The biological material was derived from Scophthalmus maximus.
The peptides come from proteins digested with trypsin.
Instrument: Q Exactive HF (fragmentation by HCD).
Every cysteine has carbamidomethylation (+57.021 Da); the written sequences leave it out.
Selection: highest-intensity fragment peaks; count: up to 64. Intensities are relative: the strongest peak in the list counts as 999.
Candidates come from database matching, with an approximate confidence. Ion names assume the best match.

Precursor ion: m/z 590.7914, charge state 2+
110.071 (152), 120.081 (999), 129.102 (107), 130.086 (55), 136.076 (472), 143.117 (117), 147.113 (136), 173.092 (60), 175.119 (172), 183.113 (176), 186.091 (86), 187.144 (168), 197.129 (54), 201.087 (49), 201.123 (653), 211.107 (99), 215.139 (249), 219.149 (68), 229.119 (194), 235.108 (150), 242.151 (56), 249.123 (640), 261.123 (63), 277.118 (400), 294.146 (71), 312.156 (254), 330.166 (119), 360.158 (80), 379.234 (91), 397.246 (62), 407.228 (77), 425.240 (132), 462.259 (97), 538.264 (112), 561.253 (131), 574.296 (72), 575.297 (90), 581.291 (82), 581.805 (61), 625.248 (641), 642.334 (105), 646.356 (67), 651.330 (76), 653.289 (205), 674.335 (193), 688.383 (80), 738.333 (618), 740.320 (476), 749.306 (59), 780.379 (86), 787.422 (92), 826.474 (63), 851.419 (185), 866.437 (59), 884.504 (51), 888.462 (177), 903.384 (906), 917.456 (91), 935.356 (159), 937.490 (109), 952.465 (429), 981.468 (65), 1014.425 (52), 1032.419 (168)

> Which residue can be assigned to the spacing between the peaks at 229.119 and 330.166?
Measured gap 101.047 versus residue mass 101.048: a match to threonine (T).

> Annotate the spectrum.
129.102 → y1-H2O
130.086 → y1-NH3
147.113 → y1
201.123 → a2
211.107 → b2-H2O
229.119 → b2
312.156 → b3-H2O
330.166 → b3
425.240 → b4-H2O
561.253 → y5-CH4SO
625.248 → y5
674.335 → y6-CH4SO
738.333 → y6
787.422 → y7-CH4SO
851.419 → y7
888.462 → y8-CH4SO
952.465 → y8

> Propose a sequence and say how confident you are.
EVTLLSEM(ox)DK, 0.99
Probable co-eluting peptide: FEYSDESFR, 2+, precursor 590.25. Ions: y1 175.119, b2 277.118, y4 538.264, y5 653.289, y6 740.320, y7 903.384